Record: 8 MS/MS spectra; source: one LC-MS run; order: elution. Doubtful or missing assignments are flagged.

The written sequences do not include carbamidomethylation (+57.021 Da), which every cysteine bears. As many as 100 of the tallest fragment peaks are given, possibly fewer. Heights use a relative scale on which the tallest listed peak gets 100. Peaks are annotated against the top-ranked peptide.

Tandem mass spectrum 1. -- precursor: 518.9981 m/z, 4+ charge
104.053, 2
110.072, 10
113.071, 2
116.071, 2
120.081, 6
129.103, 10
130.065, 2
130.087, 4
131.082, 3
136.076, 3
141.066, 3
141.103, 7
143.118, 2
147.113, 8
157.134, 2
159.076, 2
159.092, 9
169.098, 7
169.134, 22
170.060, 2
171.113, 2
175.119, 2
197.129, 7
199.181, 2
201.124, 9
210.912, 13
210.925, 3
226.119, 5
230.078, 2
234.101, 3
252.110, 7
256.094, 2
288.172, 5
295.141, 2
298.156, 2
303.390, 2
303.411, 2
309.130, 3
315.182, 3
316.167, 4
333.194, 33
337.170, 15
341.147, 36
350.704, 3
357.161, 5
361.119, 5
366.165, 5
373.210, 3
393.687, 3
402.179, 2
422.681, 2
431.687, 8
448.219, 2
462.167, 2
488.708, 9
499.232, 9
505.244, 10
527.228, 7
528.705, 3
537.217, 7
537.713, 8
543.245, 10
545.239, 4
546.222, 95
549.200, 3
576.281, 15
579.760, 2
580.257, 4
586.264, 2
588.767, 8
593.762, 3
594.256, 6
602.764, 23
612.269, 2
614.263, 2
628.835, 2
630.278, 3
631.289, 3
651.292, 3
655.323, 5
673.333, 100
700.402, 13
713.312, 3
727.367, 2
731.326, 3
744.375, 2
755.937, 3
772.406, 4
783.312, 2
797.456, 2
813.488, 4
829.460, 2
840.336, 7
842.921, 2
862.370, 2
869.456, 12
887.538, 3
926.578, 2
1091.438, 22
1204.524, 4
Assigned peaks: 147.113 (y(1) +K) | 333.194 (y(2) +W) | 448.219 (y(3) +D) | 505.244 (y(4) +G) | 576.281 (y(5) +A) | 673.333 (y(6) +P) | 337.170 (y(6)++) | 772.406 (y(7) +V) | 869.456 (y(8) +P) | 252.110 (b(3) +GGH) | 309.130 (b(4) +G) | 543.245 (b(6) +PH) | 630.278 (b(7) +S) | 731.326 (b(8) +T) | 366.165 (b(8)++) | 862.370 (b(9) +M) | 431.687 (b(9)++) | 488.708 (b(10)++ +N) | 1091.438 (b(11) +D) | 546.222 (b(11)++) | 1204.524 (b(12) +L) | 602.764 (b(12)++) | 402.179 (b(12)+++) | 651.292 (b(13)++ +P) | 129.103 (y(1)-H2O) | 130.087 (y(1)-NH3) | 315.182 (y(2)-H2O) | 316.167 (y(2)-NH3) | 655.323 (y(6)-H2O) | 234.101 (b(3)-H2O) | 612.269 (b(7)-H2O) | 713.312 (b(8)-H2O) | 357.161 (b(8)-H2O++) | 422.681 (b(9)-H2O++) | 537.217 (b(11)-H2O++) | 537.713 (b(11)-NH3++) | 593.762 (b(12)-H2O++) | 594.256 (b(12)-NH3++) | 141.103 (int. PA-CO) | 169.098 (int. PA) | 169.134 (int. PV-CO) | 197.129 (int. PV) | 226.119 (int. PAG) | 230.078 (int. ND) | 341.147 (int. PAGD) | 361.119 (int. MND) | 462.167 (int. TMND) | 527.228 (int. PAGDW) | 104.053 (imm. M) | 110.072 (imm. H) | 159.092 (imm. W)
Sequence: GGHGPHSTMNDLPVPAGDWK (firm, 99%)
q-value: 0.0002
Protein match: RH19679p (COX7B, Q9VVG5)
Species: Drosophila melanogaster

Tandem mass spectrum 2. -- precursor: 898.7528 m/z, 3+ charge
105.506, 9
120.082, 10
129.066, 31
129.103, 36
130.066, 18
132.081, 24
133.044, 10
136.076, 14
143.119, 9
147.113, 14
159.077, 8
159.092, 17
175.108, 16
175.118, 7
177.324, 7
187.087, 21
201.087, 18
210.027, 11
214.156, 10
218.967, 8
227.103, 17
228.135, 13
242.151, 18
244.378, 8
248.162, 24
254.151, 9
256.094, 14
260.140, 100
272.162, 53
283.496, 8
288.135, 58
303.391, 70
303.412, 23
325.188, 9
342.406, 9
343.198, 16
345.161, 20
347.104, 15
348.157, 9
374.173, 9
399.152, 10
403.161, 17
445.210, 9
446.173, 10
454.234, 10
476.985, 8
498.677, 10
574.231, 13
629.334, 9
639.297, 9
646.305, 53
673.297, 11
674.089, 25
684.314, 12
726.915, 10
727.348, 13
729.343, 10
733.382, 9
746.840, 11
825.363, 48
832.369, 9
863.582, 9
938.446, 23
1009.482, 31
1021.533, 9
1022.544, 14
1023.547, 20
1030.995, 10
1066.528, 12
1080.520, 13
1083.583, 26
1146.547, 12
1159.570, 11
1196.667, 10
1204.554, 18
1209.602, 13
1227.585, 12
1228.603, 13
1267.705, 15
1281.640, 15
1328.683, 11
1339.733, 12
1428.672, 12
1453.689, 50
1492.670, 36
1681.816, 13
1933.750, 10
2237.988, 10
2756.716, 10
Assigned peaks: 147.113 (y(1) +K) | 248.162 (y(2) +T) | 646.305 (y(6)) | 1492.670 (y(13)) | 746.840 (y(13)++) | 288.135 (b(2) +TW) | 403.161 (b(3) +D) | 129.103 (y(1)-H2O) | 1428.672 (y(13)-CH4SO) | 260.140 (a(2)) | 347.104 (int. DCA) | 399.152 (int. PGED) | 446.173 (int. DCAV) | 454.234 (int. QIPD) | 133.044 (imm. C(cam)) | 159.092 (imm. W)
Sequence: TWDCAVQVQIPDKEM(ox)VMPGEDTK as its M+1 isotope (speculative, 35%); else TWDCAVQ(deam)VQIPDKEM(ox)VMPGEDTK (speculative, 20%); else TWDCAVQVQIPDKEMVM(ox)PGEDTK as its M+1 isotope (speculative, 15%); else TWDCAVQVQ(deam)IPDKEM(ox)VMPGEDTK (speculative, 15%)

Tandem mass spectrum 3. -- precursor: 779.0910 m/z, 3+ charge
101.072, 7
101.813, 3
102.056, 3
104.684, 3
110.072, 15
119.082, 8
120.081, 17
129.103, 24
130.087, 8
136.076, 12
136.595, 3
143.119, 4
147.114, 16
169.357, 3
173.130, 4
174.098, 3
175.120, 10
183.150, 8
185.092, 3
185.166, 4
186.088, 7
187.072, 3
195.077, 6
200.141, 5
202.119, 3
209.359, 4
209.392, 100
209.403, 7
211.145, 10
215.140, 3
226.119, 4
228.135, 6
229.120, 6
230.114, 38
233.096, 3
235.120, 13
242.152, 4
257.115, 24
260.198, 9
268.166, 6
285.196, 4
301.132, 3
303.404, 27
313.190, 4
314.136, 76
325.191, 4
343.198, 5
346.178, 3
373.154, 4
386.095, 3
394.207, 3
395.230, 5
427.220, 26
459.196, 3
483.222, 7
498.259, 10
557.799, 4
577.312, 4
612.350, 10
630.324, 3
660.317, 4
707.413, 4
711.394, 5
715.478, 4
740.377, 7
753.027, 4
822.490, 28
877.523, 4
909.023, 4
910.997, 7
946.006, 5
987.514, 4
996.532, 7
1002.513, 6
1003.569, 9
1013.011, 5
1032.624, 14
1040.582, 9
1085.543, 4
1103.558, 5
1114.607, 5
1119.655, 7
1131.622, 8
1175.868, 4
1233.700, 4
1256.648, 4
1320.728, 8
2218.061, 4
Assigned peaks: 147.114 (y(1) +K) | 260.198 (y(2) +L) | 715.478 (y(6)) | 1003.569 (y(8) +CQ) | 1131.622 (y(9) +Q) | 230.114 (b(2) +TQ) | 343.198 (b(3) +L) | 577.312 (b(5) +PH) | 740.377 (b(6) +Y) | 1002.513 (b(8) +YV) | 1103.558 (b(9) +T) | 129.103 (y(1)-H2O) | 130.087 (y(1)-NH3) | 1114.607 (y(9)-NH3) | 557.799 (y(9)-NH3++) | 987.514 (y(16)-NH3++) | 325.191 (b(3)-H2O) | 1085.543 (b(9)-H2O) | 202.119 (a(2)) | 660.317 (int. PHYYV) | 101.072 (imm. Q) | 110.072 (imm. H) | 136.076 (imm. Y)
Sequence: TQLPHYYVTVQCQVDKLLK as its M+2 isotope (firm, 99%)
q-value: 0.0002

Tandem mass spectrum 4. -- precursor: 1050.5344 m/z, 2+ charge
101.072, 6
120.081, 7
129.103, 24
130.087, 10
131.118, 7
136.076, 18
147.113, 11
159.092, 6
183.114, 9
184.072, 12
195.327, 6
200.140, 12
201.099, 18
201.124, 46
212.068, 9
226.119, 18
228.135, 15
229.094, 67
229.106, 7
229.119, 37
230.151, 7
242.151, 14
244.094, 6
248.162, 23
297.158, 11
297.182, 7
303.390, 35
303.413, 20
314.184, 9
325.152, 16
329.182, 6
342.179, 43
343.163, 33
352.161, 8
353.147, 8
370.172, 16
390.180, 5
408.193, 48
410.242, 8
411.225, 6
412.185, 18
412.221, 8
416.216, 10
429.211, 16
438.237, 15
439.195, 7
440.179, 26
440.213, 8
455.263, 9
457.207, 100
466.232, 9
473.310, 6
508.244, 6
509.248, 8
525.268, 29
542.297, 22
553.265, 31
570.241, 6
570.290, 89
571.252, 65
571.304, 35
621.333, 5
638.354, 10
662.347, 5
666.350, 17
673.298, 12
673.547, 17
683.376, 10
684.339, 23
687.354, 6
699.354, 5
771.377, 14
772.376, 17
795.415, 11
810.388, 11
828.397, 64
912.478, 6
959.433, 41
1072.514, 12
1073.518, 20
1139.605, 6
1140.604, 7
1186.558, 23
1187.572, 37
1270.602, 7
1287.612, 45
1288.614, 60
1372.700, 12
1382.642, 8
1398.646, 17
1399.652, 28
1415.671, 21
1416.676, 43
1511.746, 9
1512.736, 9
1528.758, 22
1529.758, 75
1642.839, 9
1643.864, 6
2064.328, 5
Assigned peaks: 147.113 (y(1) +K) | 248.162 (y(2) +T) | 408.193 (y(3) +C) | 571.252 (y(4) +Y) | 684.339 (y(5) +I) | 771.377 (y(6) +S) | 828.397 (y(7) +G) | 959.433 (y(8) +M) | 1072.514 (y(9) +L) | 1186.558 (y(10) +N) | 1287.612 (y(11) +T) | 1415.671 (y(12) +Q) | 1528.758 (y(13) +L) | 229.119 (b(2) +DI) | 343.163 (b(3) +N) | 457.207 (b(4) +N) | 570.290 (b(5) +I) | 683.376 (b(6) +L) | 912.478 (b(8) +QT) | 1139.605 (b(10) +NL) | 129.103 (y(1)-H2O) | 130.087 (y(1)-NH3) | 230.151 (y(2)-H2O) | 390.180 (y(3)-H2O) | 810.388 (y(7)-H2O) | 1270.602 (y(11)-NH3) | 1398.646 (y(12)-NH3) | 1511.746 (y(13)-NH3) | 325.152 (b(3)-H2O) | 439.195 (b(4)-H2O) | 440.179 (b(4)-NH3) | 553.265 (b(5)-NH3) | 666.350 (b(6)-NH3) | 201.124 (a(2)) | 429.211 (a(4)) | 542.297 (a(5)) | 200.140 (int. IN-CO) | 201.099 (int. NN-CO) | 228.135 (int. IN) | 229.094 (int. NN) | 242.151 (int. LQ) | 329.182 (int. TNL) | 342.179 (int. INN) | 455.263 (int. INNI) | 101.072 (imm. Q) | 136.076 (imm. Y) | 772.376 (y(6) M+1) | 1073.518 (y(9) M+1) | 1140.604 (b(10) M+1) | 1187.572 (y(10) M+1) | 1288.614 (y(11) M+1) | 1399.652 (y(12)-NH3 M+1) | 1416.676 (y(12) M+1) | 1529.758 (y(13) M+1)
Sequence: DINNILQTNLMGSIYCTK as its M+2 isotope (good, 90%)
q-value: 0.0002

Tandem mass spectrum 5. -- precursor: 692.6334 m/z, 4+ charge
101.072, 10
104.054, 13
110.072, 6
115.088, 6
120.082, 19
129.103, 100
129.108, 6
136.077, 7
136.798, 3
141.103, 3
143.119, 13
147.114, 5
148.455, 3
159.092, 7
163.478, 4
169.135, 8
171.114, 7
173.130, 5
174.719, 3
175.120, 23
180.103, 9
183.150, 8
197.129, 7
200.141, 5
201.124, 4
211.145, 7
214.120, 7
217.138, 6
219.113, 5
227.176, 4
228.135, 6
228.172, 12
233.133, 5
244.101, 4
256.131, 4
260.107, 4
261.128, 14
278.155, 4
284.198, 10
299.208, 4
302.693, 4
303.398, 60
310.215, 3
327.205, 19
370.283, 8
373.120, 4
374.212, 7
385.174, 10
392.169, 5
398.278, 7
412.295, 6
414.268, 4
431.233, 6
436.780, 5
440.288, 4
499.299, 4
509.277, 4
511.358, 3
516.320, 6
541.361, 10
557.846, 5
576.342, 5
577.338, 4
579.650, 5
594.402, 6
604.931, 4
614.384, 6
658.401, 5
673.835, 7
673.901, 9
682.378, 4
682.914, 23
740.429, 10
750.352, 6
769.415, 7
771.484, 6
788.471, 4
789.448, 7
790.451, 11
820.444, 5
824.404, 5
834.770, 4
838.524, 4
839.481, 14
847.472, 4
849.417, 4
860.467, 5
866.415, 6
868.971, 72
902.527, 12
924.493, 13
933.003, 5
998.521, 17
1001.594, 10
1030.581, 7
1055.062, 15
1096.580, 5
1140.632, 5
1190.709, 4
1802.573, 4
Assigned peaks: 175.120 (y(1) +R) | 541.361 (y(4) +PLR) | 436.780 (y(7)++ +IAF) | 1001.594 (y(8) +E) | 557.846 (y(9)++ +I) | 614.384 (y(10)++ +I) | 682.914 (y(11)++ +H) | 740.429 (y(12)++ +D) | 820.444 (y(13)++ +C) | 868.971 (y(14)++ +P) | 579.650 (y(14)+++) | 933.003 (y(15)++ +Q) | 998.521 (y(16)++ +M) | 1055.062 (y(17)++ +L) | 228.172 (b(2) +VK) | 398.278 (b(4) +GI) | 511.358 (b(5) +L) | 658.401 (b(6) +M(ox)) | 771.484 (b(7) +L) | 902.527 (b(8) +M) | 1030.581 (b(9) +Q) | 860.467 (y(14)-NH3++) | 924.493 (y(15)-NH3++) | 211.145 (b(2)-NH3) | 594.402 (b(6)-CH4SO) | 838.524 (b(8)-CH4SO) | 370.283 (a(4)) | 284.198 (int. GIL) | 299.208 (int. KGI) | 373.120 (int. PCD) | 374.212 (int. ILM(ox)) | 392.169 (int. M(ox)LM) | 412.295 (int. KGIL) | 431.233 (int. GILM(ox)) | 101.072 (imm. Q) | 104.054 (imm. M) | 110.072 (imm. H) | 120.082 (imm. F)
Sequence: VKGILM(ox)LMQPCDHIIEIAFPLRR as its M+1 isotope (firm, 99%)
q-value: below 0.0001
Protein match: Glutamate dehydrogenase, mitochondrial (Gdh, P54385)
Species: Drosophila melanogaster

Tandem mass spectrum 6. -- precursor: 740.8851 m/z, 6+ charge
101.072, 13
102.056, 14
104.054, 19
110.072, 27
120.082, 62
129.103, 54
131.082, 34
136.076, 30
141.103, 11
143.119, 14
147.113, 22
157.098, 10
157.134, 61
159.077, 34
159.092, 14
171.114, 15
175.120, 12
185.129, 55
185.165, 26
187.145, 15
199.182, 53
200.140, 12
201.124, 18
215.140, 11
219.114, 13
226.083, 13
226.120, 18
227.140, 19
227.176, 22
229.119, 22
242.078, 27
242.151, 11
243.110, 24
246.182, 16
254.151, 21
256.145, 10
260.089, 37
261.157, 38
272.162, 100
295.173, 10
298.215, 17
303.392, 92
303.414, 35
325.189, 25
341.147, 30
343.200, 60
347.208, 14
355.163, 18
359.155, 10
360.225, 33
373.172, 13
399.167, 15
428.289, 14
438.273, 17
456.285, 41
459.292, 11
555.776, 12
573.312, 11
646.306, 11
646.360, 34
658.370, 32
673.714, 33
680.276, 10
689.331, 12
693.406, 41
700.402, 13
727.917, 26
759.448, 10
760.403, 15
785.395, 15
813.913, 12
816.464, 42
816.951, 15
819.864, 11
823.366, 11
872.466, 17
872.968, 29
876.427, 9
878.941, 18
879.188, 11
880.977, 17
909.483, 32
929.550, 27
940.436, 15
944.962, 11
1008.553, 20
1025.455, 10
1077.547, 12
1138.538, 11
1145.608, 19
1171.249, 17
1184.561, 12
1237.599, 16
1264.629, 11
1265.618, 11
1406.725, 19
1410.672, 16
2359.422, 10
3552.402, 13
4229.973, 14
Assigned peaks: 147.113 (y(1) +K) | 261.157 (y(2) +N) | 131.082 (y(2)++) | 360.225 (y(3) +V) | 459.292 (y(4) +V) | 693.406 (y(6) +PH) | 347.208 (y(6)++) | 909.483 (y(8) +SE) | 1008.553 (y(9) +V) | 1145.608 (y(10) +H) | 573.312 (y(10)++) | 1406.725 (y(12) +NF) | 760.403 (y(13)++ +L) | 816.951 (y(14)++ +L) | 880.977 (y(15)++ +Q) | 1171.249 (y(29)+++) | 159.077 (b(2) +SA) | 272.162 (b(3) +L) | 343.200 (b(4) +A) | 456.285 (b(5) +L) | 129.103 (y(1)-H2O) | 872.466 (y(15)-NH3++) | 254.151 (b(3)-H2O) | 325.189 (b(4)-H2O) | 438.273 (b(5)-H2O) | 428.289 (a(5)) | 242.078 (int. DGS-H2O) | 260.089 (int. DGS) | 298.215 (int. LAL) | 359.155 (int. DGSV) | 373.172 (int. IDGS) | 399.167 (int. PWD) | 823.366 (int. PWDMHR) | 101.072 (imm. Q) | 102.056 (imm. E) | 104.054 (imm. M) | 110.072 (imm. H) | 120.082 (imm. F) | 159.092 (imm. W) | 872.968 (y(15)-NH3++ M+1)
Sequence: SALALIDGSVPWDMHRPLQESCTLQLLNFHVSEPHVVNK as its M+2 isotope (good, 85%); else something unlisted (speculative, 15%)
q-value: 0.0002
Protein match: Large ribosomal subunit protein mL39 (mRpL39, Q9VUJ0)
Species: Drosophila melanogaster

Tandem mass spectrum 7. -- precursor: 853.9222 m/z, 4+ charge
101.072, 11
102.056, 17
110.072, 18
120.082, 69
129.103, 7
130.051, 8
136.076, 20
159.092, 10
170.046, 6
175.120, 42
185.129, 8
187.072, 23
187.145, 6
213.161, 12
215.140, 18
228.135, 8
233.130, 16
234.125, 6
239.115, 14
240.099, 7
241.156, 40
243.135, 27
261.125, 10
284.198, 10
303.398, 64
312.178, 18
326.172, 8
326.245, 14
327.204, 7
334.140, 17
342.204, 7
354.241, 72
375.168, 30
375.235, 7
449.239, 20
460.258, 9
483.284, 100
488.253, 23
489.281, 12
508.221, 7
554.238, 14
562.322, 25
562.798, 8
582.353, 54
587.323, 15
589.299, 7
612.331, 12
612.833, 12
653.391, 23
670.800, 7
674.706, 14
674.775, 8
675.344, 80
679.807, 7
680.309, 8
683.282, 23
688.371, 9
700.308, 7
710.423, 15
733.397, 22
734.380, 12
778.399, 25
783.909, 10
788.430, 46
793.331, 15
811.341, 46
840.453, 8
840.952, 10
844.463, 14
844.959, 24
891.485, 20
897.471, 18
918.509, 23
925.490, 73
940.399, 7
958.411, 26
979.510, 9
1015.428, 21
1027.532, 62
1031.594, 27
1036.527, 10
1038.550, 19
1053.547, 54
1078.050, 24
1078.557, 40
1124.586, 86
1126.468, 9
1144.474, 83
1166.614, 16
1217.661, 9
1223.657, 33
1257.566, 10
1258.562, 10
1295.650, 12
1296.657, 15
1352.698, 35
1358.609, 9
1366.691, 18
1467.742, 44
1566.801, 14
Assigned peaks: 175.120 (y(1) +R) | 312.178 (y(2) +H) | 449.239 (y(3) +H) | 562.322 (y(4) +L) | 778.399 (y(6) +TD) | 891.485 (y(7) +L) | 1038.550 (y(8) +F) | 1166.614 (y(9) +Q) | 1295.650 (y(10) +E) | 1366.691 (y(11) +A) | 1467.742 (y(12) +T) | 734.380 (y(12)++) | 1566.801 (y(13) +V) | 783.909 (y(13)++) | 840.453 (y(14)++ +L) | 897.471 (y(15)++ +N) | 1027.532 (y(17)++ +PY) | 1078.050 (y(18)++ +T) | 239.115 (b(2) +HT) | 554.238 (b(4) +WE) | 683.282 (b(5) +E) | 811.341 (b(6) +Q) | 958.411 (b(7) +F) | 1015.428 (b(8) +G) | 508.221 (b(8)++) | 1144.474 (b(9) +E) | 1257.566 (b(10) +I) | 1358.609 (b(11) +T) | 679.807 (b(11)++) | 793.331 (b(6)-H2O) | 940.399 (b(7)-H2O) | 1126.468 (b(9)-H2O) | 670.800 (b(11)-H2O++) | 187.072 (int. GE) | 187.145 (int. IT-CO) | 213.161 (int. LV) | 215.140 (int. IT) | 228.135 (int. NL) | 233.130 (int. PY-CO) | 243.135 (int. EI) | 261.125 (int. PY) | 327.204 (int. NLV) | 334.140 (int. FGE) | 375.168 (int. PYN) | 488.253 (int. PYNL) | 587.323 (int. PYNLV) | 688.371 (int. PYNLVT) | 101.072 (imm. Q) | 102.056 (imm. E) | 110.072 (imm. H) | 120.082 (imm. F) | 136.076 (imm. Y) | 159.092 (imm. W) | 680.309 (b(11)++ M+1) | 840.952 (y(14)++ M+1) | 1078.557 (y(18)++ M+1) | 1258.562 (b(10) M+1) | 1296.657 (y(10) M+1)
Sequence: HTWEEQFGEITPYNLVTAEQFLTDLHHR as its M+1 isotope (firm, 99%)
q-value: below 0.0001
Protein match: Sarcoplasmic calcium-binding protein, isoform C (CBP, M9PHB8)
Species: Drosophila melanogaster

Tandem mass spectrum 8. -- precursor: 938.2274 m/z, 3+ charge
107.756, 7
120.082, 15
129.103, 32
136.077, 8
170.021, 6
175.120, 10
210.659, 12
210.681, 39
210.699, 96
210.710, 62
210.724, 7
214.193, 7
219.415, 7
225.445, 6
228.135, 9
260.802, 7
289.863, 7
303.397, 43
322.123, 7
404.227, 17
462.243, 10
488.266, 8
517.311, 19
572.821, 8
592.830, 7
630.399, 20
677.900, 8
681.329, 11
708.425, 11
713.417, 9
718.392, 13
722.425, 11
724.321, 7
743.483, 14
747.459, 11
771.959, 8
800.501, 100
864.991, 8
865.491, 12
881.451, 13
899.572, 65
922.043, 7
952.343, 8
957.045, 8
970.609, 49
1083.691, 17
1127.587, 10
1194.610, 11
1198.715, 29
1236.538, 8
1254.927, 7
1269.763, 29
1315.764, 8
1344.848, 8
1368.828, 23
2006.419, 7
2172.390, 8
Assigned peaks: 175.120 (y(1) +R) | 404.227 (y(4) +AAS) | 517.311 (y(5) +I) | 630.399 (y(6) +L) | 743.483 (y(7) +L) | 800.501 (y(8) +G) | 899.572 (y(9) +V) | 970.609 (y(10) +A) | 1083.691 (y(11) +L) | 1198.715 (y(12) +D) | 1269.763 (y(13) +A) | 1368.828 (y(14) +V) | 747.459 (b(7)) | 722.425 (b(14)++) | 771.959 (b(15)++ +V) | 864.991 (b(17)++ +AD) | 957.045 (b(19)++ +LA) | 677.900 (b(13)-H2O++) | 713.417 (b(14)-H2O++) | 214.193 (a(2)) | 228.135 (int. LN) | 865.491 (b(17)++ M+1)
Sequence: KIPLGHTPTVLNTAVADLAVGLLIAASR as its M+1 isotope (good, 90%)
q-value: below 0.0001

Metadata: The biological material was derived from Drosophila melanogaster. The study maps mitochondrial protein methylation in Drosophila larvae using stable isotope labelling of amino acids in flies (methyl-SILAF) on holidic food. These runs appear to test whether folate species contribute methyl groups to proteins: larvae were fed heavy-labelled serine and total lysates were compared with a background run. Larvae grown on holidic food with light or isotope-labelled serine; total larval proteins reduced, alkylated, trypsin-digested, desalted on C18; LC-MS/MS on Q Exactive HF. Proteolytic enzyme: trypsin. Ions fragmented via HCD.